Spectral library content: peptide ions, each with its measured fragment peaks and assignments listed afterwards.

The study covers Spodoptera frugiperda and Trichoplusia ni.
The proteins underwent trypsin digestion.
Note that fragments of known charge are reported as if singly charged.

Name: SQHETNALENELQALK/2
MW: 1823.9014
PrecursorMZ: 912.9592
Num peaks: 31
129.103 310 y1-H2O
137.962 269
143.700 244
147.112 296 y1
147.390 563
147.397 999
165.724 272
176.661 312
249.098 393
267.108 535
295.238 336
331.235 402 y3
335.146 517 b3-H2O
353.158 439 b3
395.653 309
482.200 570 b4
501.326 328
657.357 562
768.330 611 b7
791.637 367
805.406 448 y14++
805.927 467
815.456 377 y7
944.513 526 y8
1150.662 629
1242.678 398 y11
1343.700 592 y12
1464.707 416
1472.729 637
1633.779 397
1815.108 421
Posterior probability: 99%

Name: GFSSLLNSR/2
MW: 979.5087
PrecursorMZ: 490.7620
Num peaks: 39
120.081 224 imm F
147.077 11 SS-CO internal
147.395 18
147.418 17
157.061 11 SS-H2O internal
173.129 19
175.072 21 SS internal
175.120 42 y1
177.103 619 a2
205.097 191 b2
245.126 19 y2-NH3
262.151 33 y2
270.145 52 SSL-H2O internal
274.119 48 b3-H2O
288.156 21 SSL internal
292.129 44 b3
343.141 38
359.168 33 y3-NH3
361.150 32 b4-H2O
376.194 183 y3
401.987 25
402.980 36
419.997 24
420.995 38
472.255 27 y4-NH3
481.760 25 precursor-H2O++
535.293 23
602.363 270 y5
671.384 24 y6-H2O
689.395 387 y6
740.406 86
758.415 40 y7-H2O
758.420 47
759.405 33 y7-NH3
776.427 999 y7
786.408 28
1097.580 52
1182.662 50
1210.651 48
Posterior probability: 99%